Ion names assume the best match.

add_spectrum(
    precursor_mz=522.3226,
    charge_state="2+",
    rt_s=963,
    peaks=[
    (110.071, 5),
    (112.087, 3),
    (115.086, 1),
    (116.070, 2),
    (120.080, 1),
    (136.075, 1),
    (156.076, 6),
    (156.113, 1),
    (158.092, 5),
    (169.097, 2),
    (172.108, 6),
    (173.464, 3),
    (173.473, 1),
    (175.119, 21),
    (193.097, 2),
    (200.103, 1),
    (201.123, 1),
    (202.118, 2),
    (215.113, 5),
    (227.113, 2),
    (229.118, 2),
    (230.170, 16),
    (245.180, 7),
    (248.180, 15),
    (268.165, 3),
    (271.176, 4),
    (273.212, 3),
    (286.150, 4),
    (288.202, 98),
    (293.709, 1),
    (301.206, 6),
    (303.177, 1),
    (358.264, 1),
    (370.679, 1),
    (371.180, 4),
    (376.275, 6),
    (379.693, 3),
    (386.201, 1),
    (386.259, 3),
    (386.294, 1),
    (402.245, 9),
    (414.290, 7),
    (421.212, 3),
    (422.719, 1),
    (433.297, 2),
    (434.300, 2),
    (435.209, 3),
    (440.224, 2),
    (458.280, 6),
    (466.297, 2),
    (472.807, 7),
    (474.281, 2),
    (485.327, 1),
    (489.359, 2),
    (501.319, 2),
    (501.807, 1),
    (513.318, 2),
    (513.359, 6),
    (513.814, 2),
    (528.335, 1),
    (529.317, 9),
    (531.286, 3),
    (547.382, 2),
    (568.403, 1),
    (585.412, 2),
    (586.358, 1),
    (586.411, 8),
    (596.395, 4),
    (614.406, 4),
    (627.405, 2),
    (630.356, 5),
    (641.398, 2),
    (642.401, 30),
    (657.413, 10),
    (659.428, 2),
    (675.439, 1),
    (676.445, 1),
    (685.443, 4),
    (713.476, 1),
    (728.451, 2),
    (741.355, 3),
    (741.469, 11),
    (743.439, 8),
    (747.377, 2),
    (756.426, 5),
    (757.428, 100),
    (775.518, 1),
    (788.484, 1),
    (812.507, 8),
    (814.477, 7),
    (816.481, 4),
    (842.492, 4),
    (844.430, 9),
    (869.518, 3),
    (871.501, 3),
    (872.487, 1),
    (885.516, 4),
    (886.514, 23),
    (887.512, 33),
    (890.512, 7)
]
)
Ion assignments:
175.12 → y1+ +R
303.18 → y3+ +AG
402.25 → y4+ +V
531.29 → y5+ +E
630.36 → y6+ +V
743.44 → y7+ +L
301.21 → b1+ +[TMT6plex]-A
414.29 → b2+ +L
513.36 → b3+ +V
642.40 → b4+ +E
741.47 → b5+ +V
812.51 → b6+ +A
158.09 → y1-NH3+
215.11 → y2-NH3+
286.15 → y3-NH3+
273.21 → a1+
386.29 → a2+
614.41 → a4+
713.48 → a5+
513.32 → prec-H2O++
513.81 → prec-NH3++
112.09 → imm. R-NH3
230.17 → whole tag
Best match: [TMT6plex]-ALVEVAGR
P(correct): 0.99
PTMs: a TMT 6/10/11-plex tag on the N-terminus
Matched intensity: 25%
Bonds covered: 7 of 7
Protein: Nucleoporin NUP188 (NUP188, G0SFH5)
Location: 1074-1081
Neutral mass: 1042.631 Da
Stretches of unproven order: none

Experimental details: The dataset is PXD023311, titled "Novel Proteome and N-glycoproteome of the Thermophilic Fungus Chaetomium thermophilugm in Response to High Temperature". Sampled organism(s): Thermochaetoides thermophila. Sample details: strain: CGMCC 3.17990; material: mycelium; medium: CCM medium; time: 3 days growth; temperature: 30, 50 and 55 °C mixed in one TMT set; fraction: 8. The proteins underwent trypsin digestion. Tandem mass spectra were obtained on Q Exactive Plus by means of HCD fragmentation.